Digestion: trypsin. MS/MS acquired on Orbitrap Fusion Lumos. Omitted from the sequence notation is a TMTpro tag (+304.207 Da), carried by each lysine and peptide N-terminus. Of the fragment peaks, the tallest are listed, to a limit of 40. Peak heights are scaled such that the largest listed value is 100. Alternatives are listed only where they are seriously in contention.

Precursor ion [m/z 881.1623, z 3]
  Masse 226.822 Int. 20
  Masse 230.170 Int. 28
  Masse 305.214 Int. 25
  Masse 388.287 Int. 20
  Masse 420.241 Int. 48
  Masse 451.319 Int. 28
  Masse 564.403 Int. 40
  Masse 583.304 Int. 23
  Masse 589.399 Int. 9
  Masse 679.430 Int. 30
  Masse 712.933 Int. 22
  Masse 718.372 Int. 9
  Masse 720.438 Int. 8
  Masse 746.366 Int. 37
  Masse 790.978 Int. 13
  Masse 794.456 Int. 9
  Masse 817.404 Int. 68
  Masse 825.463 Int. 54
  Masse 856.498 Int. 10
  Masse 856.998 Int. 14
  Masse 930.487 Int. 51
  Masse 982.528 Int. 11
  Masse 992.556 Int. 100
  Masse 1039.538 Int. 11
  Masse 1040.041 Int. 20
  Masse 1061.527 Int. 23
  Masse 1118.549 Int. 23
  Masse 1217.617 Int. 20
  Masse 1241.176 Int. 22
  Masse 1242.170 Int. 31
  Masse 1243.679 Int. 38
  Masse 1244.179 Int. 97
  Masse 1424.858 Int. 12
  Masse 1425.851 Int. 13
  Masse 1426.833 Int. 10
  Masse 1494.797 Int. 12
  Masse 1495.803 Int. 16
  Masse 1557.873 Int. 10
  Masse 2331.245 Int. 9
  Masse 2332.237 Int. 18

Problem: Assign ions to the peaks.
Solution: y(6) 992.556 | b(4) 817.404 | b(9)^2 825.463 | b(5) 930.487 | b(1) 420.241 | y(2) 564.403 | b(3) 746.366 | y(3) 679.430 | y(1) 451.319 | tag ion 305.214 | b(2) 583.304 | b(6) 1061.527 | b(7) 1118.549 | y(7)^2 712.933 | b(8) 1217.617 | b(13)^2 13C 1040.041 | y(10)^2 13C 856.998 | y(9)^2 790.978 | y(7) 13C 1425.851 | y(7) 1424.858 | b(13)^2 1039.538 | y(10)^2 856.498 | internal-GVK 589.399 | y(4) 794.456 | a(3) 718.372 | internal-MGVK 720.438

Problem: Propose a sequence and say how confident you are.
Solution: DYYAIMGVKPTDDLK
Probability: 99%

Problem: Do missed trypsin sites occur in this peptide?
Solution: There are none.

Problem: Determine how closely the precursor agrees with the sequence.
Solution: The calculated value is m/z 881.1624, and the resulting error is -0.1 ppm.

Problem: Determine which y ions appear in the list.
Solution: y1, y2, y3, y4, y6, y7, y9 and y10.